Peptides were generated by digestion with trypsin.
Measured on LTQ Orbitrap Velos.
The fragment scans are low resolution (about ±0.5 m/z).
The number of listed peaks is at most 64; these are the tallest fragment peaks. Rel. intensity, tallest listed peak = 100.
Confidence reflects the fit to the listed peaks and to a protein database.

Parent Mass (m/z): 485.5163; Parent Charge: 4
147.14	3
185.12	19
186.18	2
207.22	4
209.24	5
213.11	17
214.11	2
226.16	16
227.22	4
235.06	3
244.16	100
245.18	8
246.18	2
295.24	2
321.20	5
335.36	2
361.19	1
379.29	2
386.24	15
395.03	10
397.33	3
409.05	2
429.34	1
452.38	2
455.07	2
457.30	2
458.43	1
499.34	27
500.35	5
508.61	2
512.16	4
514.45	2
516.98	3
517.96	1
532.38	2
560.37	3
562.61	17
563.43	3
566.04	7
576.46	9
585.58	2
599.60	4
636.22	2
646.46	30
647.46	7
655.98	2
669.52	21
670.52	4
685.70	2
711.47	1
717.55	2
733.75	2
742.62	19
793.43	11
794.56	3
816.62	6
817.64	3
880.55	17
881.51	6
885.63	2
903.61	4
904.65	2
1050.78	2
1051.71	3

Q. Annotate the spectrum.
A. y1+ at 147.14; y2+ at 244.16; y9++ at 562.61; y10++ at 636.22; y11++ at 685.70; y14+++ at 576.46; b2+ at 213.11; b6+ at 669.52; b7+ at 816.62; b7++ at 409.05; b8+ at 903.61; b8++ at 452.38; b10++ at 599.60; y2-H2O+ at 226.16; a2+ at 185.12; y6+ or y12++ at 742.62; b6+ iso1 at 670.52; b7+ iso1 at 817.64; b8+ iso1 at 904.65

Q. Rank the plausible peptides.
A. {"LVDKNVFSFFLNRDPK": "99%"}